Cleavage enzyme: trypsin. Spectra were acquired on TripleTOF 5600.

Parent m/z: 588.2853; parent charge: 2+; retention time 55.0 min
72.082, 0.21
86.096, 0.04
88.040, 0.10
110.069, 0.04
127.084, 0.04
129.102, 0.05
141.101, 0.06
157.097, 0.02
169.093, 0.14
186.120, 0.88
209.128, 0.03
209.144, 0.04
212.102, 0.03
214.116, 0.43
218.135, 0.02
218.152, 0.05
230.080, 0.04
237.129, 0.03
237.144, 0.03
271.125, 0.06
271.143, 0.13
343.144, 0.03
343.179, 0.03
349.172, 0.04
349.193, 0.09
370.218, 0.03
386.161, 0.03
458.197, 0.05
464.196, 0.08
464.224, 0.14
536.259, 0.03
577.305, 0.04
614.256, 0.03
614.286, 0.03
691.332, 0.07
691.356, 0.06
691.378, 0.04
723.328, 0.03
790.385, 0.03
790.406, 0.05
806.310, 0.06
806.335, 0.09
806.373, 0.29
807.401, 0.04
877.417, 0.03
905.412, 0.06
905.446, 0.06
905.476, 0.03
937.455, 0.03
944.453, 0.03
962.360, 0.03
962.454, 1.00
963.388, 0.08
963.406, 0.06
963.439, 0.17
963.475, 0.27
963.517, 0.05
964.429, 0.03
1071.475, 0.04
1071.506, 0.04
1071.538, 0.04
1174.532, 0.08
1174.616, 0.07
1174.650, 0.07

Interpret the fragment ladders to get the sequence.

At charge 2+, a precursor m/z of 588.2853 gives a neutral mass of 1174.556 Da.

y series | from C-terminus | start H2O + H+ (19.018):
y2 218.152: +199.134 = a gap consistent with A + K
y3 349.193: +131.041 = M
y4 464.224: +115.031 = D
y5 577.305: +113.081 = L/I
y6 691.356: +114.051 = N
y7 806.373: +115.017 = D
y8 905.446: +99.073 = V
y9 962.454: +57.008 = G
Beyond the last y ion, up to the whole peptide (MH+): 213.11 = a gap consistent with G + R, or N + V

Reading from the N-terminal end, the b series starts at a proton (1.007):
b2 214.116: +213.109 = a gap consistent with G + R, or N + V
b3 271.143: +57.027 = G
b4 370.218: +99.075 = V

Sequence with mass gaps: [213.109 Da]GVDNLDM[199.134 Da]. I and L are not distinguished.

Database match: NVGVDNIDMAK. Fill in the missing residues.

213.109 = NV (calculated 213.111)
199.134 = AK (calculated 199.132)
The whole peptide comes to 1174.565 Da, against 1174.556 measured.

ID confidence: firm, 99%
Peak identities: 72.08 is imm(V); 86.10 is imm(L/I); 88.04 is imm(D); 129.10 is y1-H2O; 157.10 is int VG; 186.12 is a2; 214.12 is b2; 218.15 is y2; 230.08 is int DN; 271.14 is b3; 349.19 is y3; 370.22 is b4; 458.20 is int DNID; 464.22 is y4; 577.31 is y5; 691.36 is y6; 806.37 is y7; 905.45 is y8; 944.45 is y9-H2O; 962.45 is y9